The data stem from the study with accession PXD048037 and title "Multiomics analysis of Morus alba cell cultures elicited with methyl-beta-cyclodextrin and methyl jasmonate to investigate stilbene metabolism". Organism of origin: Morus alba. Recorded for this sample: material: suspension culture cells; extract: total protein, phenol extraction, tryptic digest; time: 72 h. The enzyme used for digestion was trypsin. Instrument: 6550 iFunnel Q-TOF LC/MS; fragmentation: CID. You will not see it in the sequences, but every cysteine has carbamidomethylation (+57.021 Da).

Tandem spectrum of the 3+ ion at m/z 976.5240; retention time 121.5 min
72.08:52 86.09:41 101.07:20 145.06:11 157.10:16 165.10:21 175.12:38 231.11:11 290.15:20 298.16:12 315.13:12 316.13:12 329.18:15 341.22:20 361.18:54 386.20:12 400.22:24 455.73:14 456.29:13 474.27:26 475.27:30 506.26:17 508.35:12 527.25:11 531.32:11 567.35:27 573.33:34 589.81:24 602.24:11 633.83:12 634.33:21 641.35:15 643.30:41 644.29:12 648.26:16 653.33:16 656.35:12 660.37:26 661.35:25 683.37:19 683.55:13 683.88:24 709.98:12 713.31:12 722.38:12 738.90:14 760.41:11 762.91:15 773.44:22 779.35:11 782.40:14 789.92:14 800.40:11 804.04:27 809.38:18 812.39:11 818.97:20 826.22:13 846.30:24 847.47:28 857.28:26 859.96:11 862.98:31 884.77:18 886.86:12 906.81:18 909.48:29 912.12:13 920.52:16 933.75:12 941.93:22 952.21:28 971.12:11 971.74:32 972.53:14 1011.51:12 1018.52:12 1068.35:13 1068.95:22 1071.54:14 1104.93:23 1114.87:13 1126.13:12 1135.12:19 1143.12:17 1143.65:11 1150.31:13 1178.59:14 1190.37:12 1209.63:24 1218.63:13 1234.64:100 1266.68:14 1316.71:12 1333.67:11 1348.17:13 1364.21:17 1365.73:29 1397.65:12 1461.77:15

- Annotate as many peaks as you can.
  - 175.12: y1+
- 290.15: y2+
- 361.18: y3+
- 474.27: y4+
- 573.33: y5+
- 660.37: y6+
- 773.44: y7+
- 920.52: y8+
- 1234.64: y11+
- 1461.77: y14+
- 859.96: y17++
- 909.48: y18++
- 1143.12: y23++
- 1364.21: y27++
- 329.18: b3+
- 643.30: b6+
- 1011.51: b10+
- 1209.63: b12+
- 1266.68: b13+
- 1365.73: b14+
- 722.38: y14-H2O++
- 809.38: b8-H2O+
- 315.13: internal-ENA
- 567.35: internal-PSLAVV
- 72.08: imm V
- 86.09: imm L/I
- 101.07: imm Q

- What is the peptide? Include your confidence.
  SLQENAPSLAVVGVTGAVGQEFLSVLADR (99%)

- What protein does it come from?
  aspartate-semialdehyde dehydrogenase (L484_005522, W9R0S2, Morus notabilis), residues 34 to 62.

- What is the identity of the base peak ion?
  It is y11+ at m/z 1234.64: the last 11 residues (GQEFLSVLADR), charge 1+.